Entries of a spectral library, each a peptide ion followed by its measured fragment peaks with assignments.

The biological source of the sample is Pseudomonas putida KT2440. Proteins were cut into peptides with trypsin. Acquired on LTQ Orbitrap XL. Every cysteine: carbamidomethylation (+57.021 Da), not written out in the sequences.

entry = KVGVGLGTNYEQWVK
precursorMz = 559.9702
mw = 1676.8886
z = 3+
m/z (Th)	Relative intensity (%)	label
120.081	4
129.102	100	y1-H2O
130.086	29	y1-NH3
136.076	100	Y immonium
147.113	67	y1
159.092	27	W immonium
171.113	11	int GL
212.021	4
246.181	21	y2
260.197	25
300.155	42
432.259	28	y3
441.282	31	b5
542.313	11
543.294	26	y4-NH3
554.365	26	b6
611.385	27	b7
689.360	63	y5
808.464	5	b9-H2O
826.476	24	b9
852.423	38	y6
966.475	18
$$$$
Estimated probability: 99%